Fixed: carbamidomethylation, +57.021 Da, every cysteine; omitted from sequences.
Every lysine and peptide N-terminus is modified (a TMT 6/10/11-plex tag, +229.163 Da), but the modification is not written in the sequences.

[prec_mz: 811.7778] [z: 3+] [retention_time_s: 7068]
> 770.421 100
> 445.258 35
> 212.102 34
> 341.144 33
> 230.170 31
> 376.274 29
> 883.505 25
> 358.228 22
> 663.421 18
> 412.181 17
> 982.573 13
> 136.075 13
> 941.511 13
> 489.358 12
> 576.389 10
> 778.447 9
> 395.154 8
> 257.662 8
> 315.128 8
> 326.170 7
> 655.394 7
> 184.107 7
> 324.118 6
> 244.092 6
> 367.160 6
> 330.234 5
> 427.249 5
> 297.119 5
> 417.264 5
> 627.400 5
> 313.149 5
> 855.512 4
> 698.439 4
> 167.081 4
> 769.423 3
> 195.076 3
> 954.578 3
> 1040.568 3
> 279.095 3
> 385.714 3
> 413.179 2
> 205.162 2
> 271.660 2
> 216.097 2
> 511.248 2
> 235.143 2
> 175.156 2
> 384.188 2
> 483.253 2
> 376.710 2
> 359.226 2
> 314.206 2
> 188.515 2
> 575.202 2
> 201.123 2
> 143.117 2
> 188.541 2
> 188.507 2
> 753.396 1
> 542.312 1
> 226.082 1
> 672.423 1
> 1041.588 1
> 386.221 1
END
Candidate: QSPIDIVPNEAVYDSSLK
Confidence: 0.99
Also possible: none in contention
PTMs: only the fixed ones
Monoisotopic mass: 2432.3205 Da
Precursor error: -3.6 ppm
Intensity explained: 86%
Bond coverage: 13 of 17
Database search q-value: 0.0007
Protein match: Carbonic anhydrase (cahz, A0A671VMP8)
Taxon: Sparus aurata
Measured neutral mass: 2432.312 Da
Residues whose order the peaks leave open: P8-V12
Annotated peaks:
  136.075 imm. Y
  184.107 internal-PN-CO
  201.123 internal-SL
  212.102 internal-PN
  216.097 internal-NE-CO
  226.082 internal-NE-H2O
  230.170 tag ion
  244.092 internal-NE
  279.095 internal-YD
  297.119 internal-NEA-H2O
  315.128 internal-NEA
  326.170 internal-PID
  330.234 a1
  341.144 internal-PNE
  358.228 b1
  359.226 b1 isotope
  376.274 y1
  412.181 internal-PNEA
  413.179 internal-PNEA isotope
  417.264 a2
  427.249 b2-H2O
  445.258 b2
  489.358 y2
  511.248 internal-PNEAV
  542.312 b3
  576.389 y3
  627.400 a4
  655.394 b4
  663.421 y4
  753.396 b5-NH3
  770.421 b5
  778.447 y5
  855.512 a6
  883.505 b6
  941.511 y6
  954.578 a7
  982.573 b7

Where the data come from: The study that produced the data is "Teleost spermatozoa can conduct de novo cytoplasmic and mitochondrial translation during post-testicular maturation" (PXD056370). Source organism: Sparus aurata. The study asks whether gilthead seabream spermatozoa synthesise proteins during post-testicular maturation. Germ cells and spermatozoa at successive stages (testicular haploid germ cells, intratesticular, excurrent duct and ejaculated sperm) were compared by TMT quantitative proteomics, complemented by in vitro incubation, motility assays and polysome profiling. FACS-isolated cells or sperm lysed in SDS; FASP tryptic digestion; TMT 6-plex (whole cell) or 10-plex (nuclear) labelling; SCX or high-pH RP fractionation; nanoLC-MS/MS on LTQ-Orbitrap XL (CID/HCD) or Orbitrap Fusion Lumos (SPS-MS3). Digestion: trypsin. Ions fragmented via HCD.